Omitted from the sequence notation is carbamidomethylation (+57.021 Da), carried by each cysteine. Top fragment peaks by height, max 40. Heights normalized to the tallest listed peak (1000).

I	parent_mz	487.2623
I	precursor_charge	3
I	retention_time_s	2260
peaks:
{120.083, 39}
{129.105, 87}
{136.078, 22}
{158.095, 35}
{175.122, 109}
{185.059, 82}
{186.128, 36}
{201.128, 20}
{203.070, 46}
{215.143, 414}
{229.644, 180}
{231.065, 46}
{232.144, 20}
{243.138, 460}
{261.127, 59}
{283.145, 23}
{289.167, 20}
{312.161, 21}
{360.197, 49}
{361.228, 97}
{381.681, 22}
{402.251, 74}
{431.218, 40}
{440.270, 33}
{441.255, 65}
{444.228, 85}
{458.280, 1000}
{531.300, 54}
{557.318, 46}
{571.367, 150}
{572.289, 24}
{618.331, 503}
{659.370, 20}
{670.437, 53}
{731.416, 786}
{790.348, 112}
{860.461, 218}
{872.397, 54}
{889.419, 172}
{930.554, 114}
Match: DDNGKPYVLPSVR
Confidence in the match: strong, 90%
Backbone bonds with an ion: 7 of 12 | Neutral mass: 1458.765 Da | Stretches of unproven order: N3-K5, P6-Y7, S11-V12
Ions assigned:
136.078 → immonium Y
158.095 → y1-NH3
175.122 → y1
203.070 → a2
229.644 → y4 2+
231.065 → b2
360.197 → int. PYV
361.228 → y3
440.270 → y4-H2O
441.255 → y4-NH3
458.280 → y4
571.367 → y5
670.437 → y6
790.348 → b7
872.397 → b8-NH3
889.419 → b8
930.554 → y8

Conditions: Material from Homo sapiens was analysed. Fragmentation was carried out by HCD.